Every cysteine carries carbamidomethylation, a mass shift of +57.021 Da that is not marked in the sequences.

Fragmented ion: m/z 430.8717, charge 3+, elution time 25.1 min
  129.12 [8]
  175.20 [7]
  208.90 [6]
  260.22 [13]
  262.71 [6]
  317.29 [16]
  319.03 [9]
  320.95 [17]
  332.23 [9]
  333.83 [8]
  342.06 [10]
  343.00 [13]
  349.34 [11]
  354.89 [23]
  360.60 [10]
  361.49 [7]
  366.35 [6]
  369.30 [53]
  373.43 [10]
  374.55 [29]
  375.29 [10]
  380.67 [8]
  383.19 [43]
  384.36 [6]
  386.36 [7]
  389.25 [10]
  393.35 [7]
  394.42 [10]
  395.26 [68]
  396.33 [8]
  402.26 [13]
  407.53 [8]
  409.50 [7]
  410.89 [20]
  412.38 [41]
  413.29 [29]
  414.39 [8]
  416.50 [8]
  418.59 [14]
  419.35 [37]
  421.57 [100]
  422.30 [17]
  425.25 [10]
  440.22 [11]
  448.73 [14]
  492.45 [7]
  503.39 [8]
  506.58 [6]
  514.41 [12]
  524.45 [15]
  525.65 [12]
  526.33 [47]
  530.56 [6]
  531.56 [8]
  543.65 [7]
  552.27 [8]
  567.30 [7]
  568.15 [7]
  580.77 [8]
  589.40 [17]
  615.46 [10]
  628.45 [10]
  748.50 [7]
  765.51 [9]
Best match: IDRENHMYGR - firm, 99%
Mods: none
Elemental formula: C53H83N19O17S
Monoisotopic mass: 1289.5935 Da
Mass error: -0.2 ppm
Share of listed intensity explained: 27%
Source protein: Conserved virulence factor B (cvfB, Q99U93)
Position in protein: 129-138
Measured neutral mass: 1289.593 Da
Peak labels:
  129.12 [8] (n/a)
  175.20 [7] (y1)
  208.90 [6] (n/a)
  260.22 [13] (n/a)
  262.71 [6] (n/a)
  317.29 [16] (n/a)
  319.03 [9] (n/a)
  320.95 [17] (n/a)
  332.23 [9] (y5 2+)
  333.83 [8] (n/a)
  342.06 [10] (n/a)
  343.00 [13] (n/a)
  349.34 [11] (n/a)
  354.89 [23] (n/a)
  360.60 [10] (n/a)
  361.49 [7] (n/a)
  366.35 [6] (n/a)
  369.30 [53] (n/a)
  373.43 [10] (n/a)
  374.55 [29] (n/a)
  375.29 [10] (n/a)
  380.67 [8] (n/a)
  383.19 [43] (b6 2+)
  384.36 [6] (n/a)
  386.36 [7] (n/a)
  389.25 [10] (y6 2+)
  393.35 [7] (n/a)
  394.42 [10] (n/a)
  395.26 [68] (y3)
  396.33 [8] (y3 M+1)
  402.26 [13] (n/a)
  407.53 [8] (n/a)
  409.50 [7] (n/a)
  410.89 [20] (n/a)
  412.38 [41] (n/a)
  413.29 [29] (n/a)
  414.39 [8] (n/a)
  416.50 [8] (n/a)
  418.59 [14] (n/a)
  419.35 [37] (n/a)
  421.57 [100] (n/a)
  422.30 [17] (n/a)
  425.25 [10] (parent-H2O 3+)
  440.22 [11] (n/a)
  448.73 [14] (b7 2+)
  492.45 [7] (n/a)
  503.39 [8] (n/a)
  506.58 [6] (n/a)
  514.41 [12] (b4)
  524.45 [15] (n/a)
  525.65 [12] (n/a)
  526.33 [47] (y4)
  530.56 [6] (b8 2+)
  531.56 [8] (n/a)
  543.65 [7] (n/a)
  552.27 [8] (n/a)
  567.30 [7] (n/a)
  568.15 [7] (n/a)
  580.77 [8] (n/a)
  589.40 [17] (y9 2+)
  615.46 [10] (n/a)
  628.45 [10] (b5)
  748.50 [7] (n/a)
  765.51 [9] (b6)

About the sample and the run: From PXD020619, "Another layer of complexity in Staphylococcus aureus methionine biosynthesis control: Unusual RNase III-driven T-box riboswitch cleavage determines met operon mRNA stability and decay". This one is from Staphylococcus aureus subsp. aureus str. Newman. Digestion of the proteins employed trypsin. Fragmented by CID. Fragment tolerance: 0.5 m/z.